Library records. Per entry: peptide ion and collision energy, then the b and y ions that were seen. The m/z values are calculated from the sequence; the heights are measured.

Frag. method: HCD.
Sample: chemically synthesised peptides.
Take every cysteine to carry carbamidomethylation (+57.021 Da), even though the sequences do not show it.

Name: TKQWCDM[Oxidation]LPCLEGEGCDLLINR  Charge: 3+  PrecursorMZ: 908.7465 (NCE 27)
175.119=11 [y1]
230.150=14 [b2]
289.162=47 [y2]
358.208=10 [b3]
402.246=46 [y3]
452.239=5 [y7²⁺]
483.694=6 [b7²⁺]
515.330=35 [y4]
540.236=6 [b8²⁺]
544.288=11 [b4]
545.271=3 [y9²⁺]
573.782=5 [y10²⁺]
588.762=7 [b9²⁺]
628.414=24 [y5]
638.304=4 [y11²⁺]
668.778=19 [b10²⁺]
694.846=4 [y12²⁺]
704.318=13 [b5]
725.320=8 [b11²⁺]
743.441=28 [y6]
789.841=13 [b12²⁺]
819.345=10 [b6]
823.387=100 [y14²⁺]
879.929=6 [y15²⁺]
882.873=6 [b14²⁺]
903.472=23 [y7]
960.493=96 [y8]
966.381=11 [b7]
1048.913=4 [b17²⁺]
1079.465=78 [b8]
1089.536=18 [y9]
1146.557=90 [y10]
1275.600=47 [y11]
1336.548=9 [b10]
1388.684=18 [y12]
1449.632=7 [b11]
1548.714=6 [y13]
1578.675=5 [b12]
1645.767=13 [y14]

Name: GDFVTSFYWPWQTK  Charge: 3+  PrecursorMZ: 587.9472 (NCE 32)
147.113=10 [y1]
173.056=24 [b2]
248.160=5 [y2]
320.124=58 [b3]
330.179=42 [y5²⁺]
376.219=6 [y3]
419.193=8 [b4]
423.219=4 [y6²⁺]
520.240=7 [b5]
562.298=10 [y4]
607.272=6 [b6]
659.351=100 [y5]
754.341=6 [b7]
845.430=27 [y6]
917.404=3 [b8]
1008.494=10 [y7]
1155.562=3 [y8]

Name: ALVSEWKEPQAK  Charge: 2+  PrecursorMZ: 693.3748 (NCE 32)
147.113=21 [y1]
185.128=89 [b2]
218.150=21 [y2]
284.197=25 [b3]
346.208=4 [y3]
371.229=8 [b4]
443.261=100 [y4]
443.743=12 [y7²⁺]
500.271=7 [b5]
508.264=4 [y8²⁺]
551.780=51 [y9²⁺]
572.304=30 [y5]
601.314=60 [y10²⁺]
657.856=9 [y11²⁺]
686.351=7 [b6]
700.399=39 [y6]
814.446=4 [b7]
886.478=51 [y7]
943.488=27 [b8]
1015.521=27 [y8]
1102.553=81 [y9]
1168.600=6 [b10]
1201.621=28 [y10]
1239.637=3 [b11]

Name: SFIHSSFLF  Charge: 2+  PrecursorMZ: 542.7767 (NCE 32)
166.086=100 [y1]
235.108=4 [b2]
279.170=12 [y2]
485.251=18 [b4]
572.283=28 [b5]
659.315=20 [b6]
806.383=45 [b7]
919.467=15 [b8]

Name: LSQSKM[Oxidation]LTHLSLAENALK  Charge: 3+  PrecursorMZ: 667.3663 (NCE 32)
147.113=94 [y1]
201.123=34 [b2]
260.197=23 [y2]
329.182=7 [b3]
331.234=8 [y3]
445.277=18 [y4]
521.771=32 [b9²⁺]
548.311=15 [y10²⁺]
574.320=18 [y5]
578.313=19 [b10²⁺]
621.829=15 [b11²⁺]
645.357=34 [y6]
655.377=7 [y12²⁺]
678.371=14 [b12²⁺]
691.344=11 [b6]
713.890=16 [b13²⁺]
728.895=16 [y13²⁺]
758.441=20 [y7]
778.411=19 [b14²⁺]
792.943=8 [y14²⁺]
836.459=47 [y15²⁺]
845.473=100 [y8]
870.951=22 [b16²⁺]
905.476=19 [b8]
944.004=9 [y17²⁺]
958.557=37 [y9]
1095.616=11 [y10]
1196.663=8 [y11]

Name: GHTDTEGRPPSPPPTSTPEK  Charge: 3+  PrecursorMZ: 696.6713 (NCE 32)
147.113=12 [y1]
195.088=100 [b2]
276.155=3 [y2]
296.135=20 [b3]
373.208=46 [y3]
411.162=6 [b4]
427.691=2 [b8²⁺]
428.724=1 [y8²⁺]
474.256=4 [y4]
477.251=5 [y9²⁺]
512.210=2 [b5]
561.288=3 [y5]
568.260=6 [b11²⁺]
616.786=2 [b12²⁺]
617.819=7 [y12²⁺]
641.253=3 [b6]
665.313=3 [b13²⁺]
695.870=1 [y13²⁺]
724.381=13 [y14²⁺]
759.388=3 [y7]
764.363=3 [b15²⁺]
788.902=8 [y15²⁺]
807.879=1 [b16²⁺]
839.426=24 [y16²⁺]
854.375=5 [b8]
856.441=6 [y8]
858.403=5 [b17²⁺]
896.939=38 [y17²⁺]
947.463=88 [y18²⁺]
953.494=11 [y9]
971.451=2 [b19²⁺]
1040.526=2 [y10]
1135.513=5 [b11]
1234.631=7 [y12]

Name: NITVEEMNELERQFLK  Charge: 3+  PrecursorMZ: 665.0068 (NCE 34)
147.113=40 [y1]
228.134=50 [b2]
260.197=25 [y2]
268.166=2 [y4²⁺]
329.182=12 [b3]
407.265=9 [y3]
467.279=3 [y7²⁺]
531.801=3 [y8²⁺]
535.324=6 [y4]
557.293=2 [b5]
588.822=6 [y9²⁺]
654.342=19 [y10²⁺]
691.425=15 [y5]
718.864=22 [y11²⁺]
783.385=57 [y12²⁺]
820.468=16 [y6]
832.919=39 [y13²⁺]
883.443=100 [y14²⁺]
933.552=22 [y7]
939.985=2 [y15²⁺]
1062.594=11 [y8]
1176.637=26 [y9]
1307.678=15 [y10]
1436.720=10 [y11]
1565.763=13 [y12]

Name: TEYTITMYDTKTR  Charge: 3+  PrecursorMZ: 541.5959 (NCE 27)
175.119=4 [y1]
231.098=57 [b2]
253.158=2 [y4²⁺]
276.167=2 [y2]
310.672=2 [y5²⁺]
392.203=3 [y6²⁺]
394.161=4 [b3]
404.262=2 [y3]
457.724=4 [y7²⁺]
495.209=2 [b4]
505.309=11 [y4]
508.247=42 [y8²⁺]
564.790=31 [y9²⁺]
615.313=29 [y10²⁺]
620.336=17 [y5]
696.845=100 [y11²⁺]
761.366=11 [y12²⁺]
783.400=29 [y6]
914.440=16 [y7]
1015.488=31 [y8]
1128.572=8 [y9]

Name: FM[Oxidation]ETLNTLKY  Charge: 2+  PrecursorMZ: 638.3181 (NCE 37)
182.081=19 [y1]
295.111=47 [b2]
310.176=100 [y2]
423.260=11 [y3]
424.154=19 [b3]
525.201=13 [b4]
638.351=20 [y5]
751.435=8 [y6]
752.328=4 [b6]
852.483=15 [y7]
981.525=16 [y8]
1128.561=3 [y9]

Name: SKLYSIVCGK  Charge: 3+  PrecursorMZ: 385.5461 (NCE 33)
147.113=47 [y1]
204.134=59 [y2]
216.134=17 [b2]
288.662=2 [y5²⁺]
329.218=13 [b3]
364.165=100 [y3]
463.233=94 [y4]
492.282=10 [b4]
576.317=10 [y5]
579.314=15 [b5]
663.349=4 [y6]
692.398=3 [b6]

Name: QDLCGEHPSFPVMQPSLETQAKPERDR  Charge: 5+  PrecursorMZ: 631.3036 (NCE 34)
175.119=25 [y1]
244.093=6 [b2]
290.146=2 [y2]
336.675=1 [y5²⁺]
357.177=5 [b3]
367.532=1 [y9³⁺]
400.722=1 [y6²⁺]
436.241=2 [y7²⁺]
446.247=2 [y3]
448.241=1 [y11³⁺]
500.270=3 [y8²⁺]
509.602=17 [y13³⁺]
512.711=2 [b9²⁺]
517.208=1 [b4]
550.794=15 [y9²⁺]
586.245=19 [b10²⁺]
615.315=15 [y10²⁺]
634.772=7 [b11²⁺]
671.857=16 [y11²⁺]
684.306=10 [b12²⁺]
710.365=1 [y18³⁺]
715.373=24 [y12²⁺]
749.826=1 [b13²⁺]
763.900=100 [y13²⁺]
800.437=1 [y6]
827.929=5 [y14²⁺]
840.331=2 [b7]
893.449=3 [y15²⁺]
1171.484=5 [b10]
1367.605=1 [b12]

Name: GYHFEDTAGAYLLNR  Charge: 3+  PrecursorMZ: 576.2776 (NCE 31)
175.119=13 [y1]
258.169=4 [y4²⁺]
289.162=23 [y2]
339.700=10 [y5²⁺]
358.151=11 [b3]
375.148=1 [b6²⁺]
402.246=100 [y3]
425.672=4 [b7²⁺]
461.190=6 [b8²⁺]
489.701=8 [b9²⁺]
505.219=4 [b4]
515.330=91 [y4]
525.220=4 [b10²⁺]
634.262=7 [b5]
678.393=78 [y5]
749.289=9 [b6]
749.430=14 [y6]
806.452=49 [y7]
850.337=14 [b7]
877.489=5 [y8]
921.374=8 [b8]
978.395=27 [b9]
1049.432=30 [b10]
1212.496=7 [b11]

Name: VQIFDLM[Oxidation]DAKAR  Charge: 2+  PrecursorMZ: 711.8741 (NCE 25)
175.119=6 [y1]
228.134=100 [b2]
246.156=10 [y2]
341.218=37 [b3]
445.288=9 [y4]
488.287=2 [b4]
541.769=3 [y9²⁺]
560.315=6 [y5]
598.311=59 [y10²⁺]
603.314=6 [b5]
662.340=28 [y11²⁺]
707.350=16 [y6]
716.398=2 [b6]
820.435=21 [y7]
935.461=33 [y8]
978.460=2 [b8]
1082.530=77 [y9]
1177.592=2 [b10]
1195.614=66 [y10]